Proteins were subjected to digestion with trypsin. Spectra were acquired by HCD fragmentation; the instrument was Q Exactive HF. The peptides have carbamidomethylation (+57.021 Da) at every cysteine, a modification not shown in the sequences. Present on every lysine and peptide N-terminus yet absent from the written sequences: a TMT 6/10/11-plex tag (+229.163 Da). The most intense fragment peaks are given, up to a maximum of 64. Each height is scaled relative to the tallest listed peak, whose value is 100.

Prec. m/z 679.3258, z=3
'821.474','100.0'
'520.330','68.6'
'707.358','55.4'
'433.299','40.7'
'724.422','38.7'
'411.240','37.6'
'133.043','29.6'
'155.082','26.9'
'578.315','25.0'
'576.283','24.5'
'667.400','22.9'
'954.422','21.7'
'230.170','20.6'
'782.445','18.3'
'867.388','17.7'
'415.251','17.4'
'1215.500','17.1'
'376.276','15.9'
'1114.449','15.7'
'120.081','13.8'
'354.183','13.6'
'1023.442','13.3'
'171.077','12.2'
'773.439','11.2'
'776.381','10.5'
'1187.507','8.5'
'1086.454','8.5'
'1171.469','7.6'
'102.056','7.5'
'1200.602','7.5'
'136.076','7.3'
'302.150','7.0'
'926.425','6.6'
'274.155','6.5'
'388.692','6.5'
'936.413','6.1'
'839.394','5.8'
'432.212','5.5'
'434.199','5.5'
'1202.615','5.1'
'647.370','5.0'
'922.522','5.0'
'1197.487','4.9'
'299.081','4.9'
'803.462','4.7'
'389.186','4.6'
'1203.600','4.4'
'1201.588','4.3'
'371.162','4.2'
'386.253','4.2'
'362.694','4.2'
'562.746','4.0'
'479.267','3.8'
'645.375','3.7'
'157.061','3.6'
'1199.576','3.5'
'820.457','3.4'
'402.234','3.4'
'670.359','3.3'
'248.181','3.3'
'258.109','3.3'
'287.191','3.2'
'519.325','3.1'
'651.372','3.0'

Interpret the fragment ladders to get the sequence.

A precursor at m/z 679.3258 with charge 3+ means a neutral mass of 2034.956 Da.

y ions in order from the C-terminus, measured from water plus a proton (19.018):
y1 376.276: +357.258 = K(+229.16)
y2 433.299: +57.023 = G
y3 520.330: +87.031 = S
y4 667.400: +147.070 = F
y5 724.422: +57.022 = G
y6 821.474: +97.052 = P
y7 922.522: +101.048 = T
Difference between MH+ and the last y ion: 1113.44 = a stretch of undetermined residues

b series (read from the N-terminus; start 1.007, a proton):
b1 287.191: +286.184 = G with the terminal +229.16
b2 415.251: +128.060 = Q
b3 578.315: +163.064 = Y
b4 707.358: +129.043 = E
b5 867.388: +160.030 = C(+57.02)
b6 954.422: +87.034 = S
b7 1114.449: +160.027 = C(+57.02)
b8 1215.500: +101.051 = T

The match is the peptide GQYECSCTPGFSGK. Its calculated mass is 2034.954 Da.

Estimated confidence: secure
Peak assignments: 102.056 immonium E, 120.081 immonium F, 133.043 immonium C(cam), 136.076 immonium Y, 155.082 int. PG, 230.170 intact tag, 287.191 b1, 302.150 int. PGF, 376.276 y1, 389.186 int. PGFS, 402.234 y6-18(2+), 411.240 y6(2+), 415.251 b2, 433.299 y2, 520.330 y3, 578.315 b3, 667.400 y4, 707.358 b4, 724.422 y5, 803.462 y6-18, 821.474 y6, 839.394 a5, 867.388 b5, 922.522 y7, 926.425 a6, 936.413 b6-18, 954.422 b6, 1086.454 a7, 1114.449 b7, 1187.507 a8, 1197.487 b8-18, 1215.500 b8